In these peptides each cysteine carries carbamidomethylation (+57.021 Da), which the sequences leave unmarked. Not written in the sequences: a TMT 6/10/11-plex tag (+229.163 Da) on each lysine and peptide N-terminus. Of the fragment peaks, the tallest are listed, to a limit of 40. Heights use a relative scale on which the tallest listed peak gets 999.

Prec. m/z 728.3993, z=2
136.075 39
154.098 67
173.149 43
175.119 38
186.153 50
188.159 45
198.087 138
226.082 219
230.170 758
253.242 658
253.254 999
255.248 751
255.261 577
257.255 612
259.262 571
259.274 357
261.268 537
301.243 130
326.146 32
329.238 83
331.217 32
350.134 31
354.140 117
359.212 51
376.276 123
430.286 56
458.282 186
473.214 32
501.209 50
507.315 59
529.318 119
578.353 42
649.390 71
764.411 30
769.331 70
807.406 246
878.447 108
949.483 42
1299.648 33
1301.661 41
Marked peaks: y1 +K (376.276), y2 +M (507.315), y3 +A (578.353), y4 +A (649.390), y5 +D (764.411), b1 +V (329.238), b2 +E (458.282), b3 +A (529.318), b5 +YD (807.406), b6 +A (878.447), b7 +A (949.483), a1 (301.243), a2 (430.286), Imm-Y (136.075), tag ion (230.170)
Putative IDs:
#1 VEAYDAAMK (0.99)
Modified residues: only the fixed ones; Theoretical neutral mass: 1454.7845 Da; Error: -0.3 ppm; Species: Mytilus galloprovincialis; Order not shown by the fragments: none

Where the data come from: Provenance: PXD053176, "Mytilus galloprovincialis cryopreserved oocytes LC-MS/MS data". Taxonomy: Mytilus galloprovincialis. Experimental condition: material: oocytes; multiplexed conditions: seawater control, DMSO 1.5 M, ethylene glycol 1.5 M, each cryoprotectant with flash freezing or monitored slow freezing; fraction: 3. The proteins had been digested by trypsin. Spectra were acquired on LTQ Orbitrap Elite.